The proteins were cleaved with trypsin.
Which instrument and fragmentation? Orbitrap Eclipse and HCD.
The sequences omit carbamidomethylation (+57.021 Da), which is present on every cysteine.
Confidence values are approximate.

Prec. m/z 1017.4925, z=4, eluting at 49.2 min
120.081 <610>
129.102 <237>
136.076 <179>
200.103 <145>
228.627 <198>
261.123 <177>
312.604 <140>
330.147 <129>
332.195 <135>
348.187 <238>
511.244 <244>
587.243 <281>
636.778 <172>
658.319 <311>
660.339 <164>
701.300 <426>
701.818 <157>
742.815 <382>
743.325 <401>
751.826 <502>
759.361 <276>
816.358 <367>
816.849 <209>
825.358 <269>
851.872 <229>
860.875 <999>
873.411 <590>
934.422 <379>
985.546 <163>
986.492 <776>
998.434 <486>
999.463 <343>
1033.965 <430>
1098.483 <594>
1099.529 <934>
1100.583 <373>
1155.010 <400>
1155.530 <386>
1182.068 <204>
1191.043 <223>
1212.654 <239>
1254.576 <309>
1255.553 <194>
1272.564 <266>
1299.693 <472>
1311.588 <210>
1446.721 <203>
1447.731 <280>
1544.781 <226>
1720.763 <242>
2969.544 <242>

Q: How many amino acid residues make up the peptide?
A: 35 residues long.

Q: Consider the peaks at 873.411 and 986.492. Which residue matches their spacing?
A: A residue mass of 113.084, that of leucine or isoleucine (L/I), matches the observed gap of 113.081.

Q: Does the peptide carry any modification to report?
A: Yes, the peptide is modified: oxidation on M24.

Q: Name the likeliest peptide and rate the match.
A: PEEVHHGEEEVETFAFQAEIAQLM(ox)SLIINTFYSNK, probability 0.99

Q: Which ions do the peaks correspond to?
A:
ion	m/z
y3+	348.19
y4+	511.24
y5+	658.32
y6+	759.36
y7+	873.41
y8+	986.49
y10+	1212.65
y11+	1299.69
y12+	1446.72
y19++	1100.58
y25++	1447.73
b10++	587.24
b11+	1272.56
b11++	636.78
b12++	701.30
b13++	751.83
b14++	825.36
b15+	1720.76
b15++	860.88
b16++	934.42
b17++	998.43
b18++	1033.97
b19++	1098.48
b20++	1155.01
b22++	1254.58
y1-H2O+	129.10
b13-H2O++	742.82
b14-H2O++	816.36
b15-H2O++	851.87
internal QA	200.10
F immonium	120.08
Y immonium	136.08